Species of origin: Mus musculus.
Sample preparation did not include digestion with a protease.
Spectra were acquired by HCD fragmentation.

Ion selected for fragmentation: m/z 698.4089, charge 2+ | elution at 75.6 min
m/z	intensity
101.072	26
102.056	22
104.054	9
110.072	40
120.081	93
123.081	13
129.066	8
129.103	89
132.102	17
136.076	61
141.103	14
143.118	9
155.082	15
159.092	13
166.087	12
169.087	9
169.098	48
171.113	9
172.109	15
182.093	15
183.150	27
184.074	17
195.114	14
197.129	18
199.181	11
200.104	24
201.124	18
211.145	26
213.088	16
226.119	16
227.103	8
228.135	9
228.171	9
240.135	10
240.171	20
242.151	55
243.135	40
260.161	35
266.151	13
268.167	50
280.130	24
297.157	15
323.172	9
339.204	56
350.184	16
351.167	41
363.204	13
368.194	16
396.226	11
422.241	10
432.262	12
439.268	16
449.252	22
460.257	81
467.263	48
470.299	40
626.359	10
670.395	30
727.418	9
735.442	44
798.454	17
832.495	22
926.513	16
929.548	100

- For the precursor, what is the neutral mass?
  Subtract 1.00728 from the m/z and multiply the result by 2: 1394.803 Da.

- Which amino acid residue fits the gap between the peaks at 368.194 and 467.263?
  They sit 99.069 apart, and that matches valine (V) (residue mass 99.068).

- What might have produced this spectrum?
  QAPAVPPPPAPLQI
Confidence: high

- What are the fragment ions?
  {"a1": 101.07, "y1": 132.10, "a2": 172.11, "b2-H2O": 182.09, "b2": 200.10, "int APA": 240.14, "y2-H2O": 242.15, "y2-NH3": 243.14, "y2": 260.16, "int PPA": 266.15, "int PAV": 268.17, "b3-NH3": 280.13, "b3": 297.16, "int PLQ": 339.20, "b4-H2O": 350.18, "b4-NH3": 351.17, "int PPPA": 363.20, "b4": 368.19, "a5": 439.27, "b5-H2O": 449.25, "int PPPPA": 460.26, "b5": 467.26, "y4": 470.30, "y7": 735.44, "y8": 832.50, "b10": 926.51, "y9": 929.55}